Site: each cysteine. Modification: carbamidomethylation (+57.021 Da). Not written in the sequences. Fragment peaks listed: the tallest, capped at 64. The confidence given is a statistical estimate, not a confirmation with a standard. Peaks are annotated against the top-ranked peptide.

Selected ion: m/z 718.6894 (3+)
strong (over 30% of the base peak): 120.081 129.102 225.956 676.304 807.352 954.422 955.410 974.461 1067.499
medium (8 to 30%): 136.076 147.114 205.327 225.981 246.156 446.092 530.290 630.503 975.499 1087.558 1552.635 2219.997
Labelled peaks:
954.422,y7
807.352,y6
120.081,immonium F
676.304,b6
1067.499,y8
974.461,b9
1087.558,b10
246.156,y2
Rank 1: FKPMGDLGQILFMEWDAR [90%]
Mods: none | Monoisotopic mass: 2153.0438 Da | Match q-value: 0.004 | Termini: one end was not made by the enzyme

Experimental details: The origin of the sample is Scophthalmus maximus. Sample details: material: liver lipid droplets; time: 48 hours post-injection; treatment: PBS injection (control). Digestion protease: trypsin. Acquisition details: instrument Q Exactive HF, fragmentation HCD.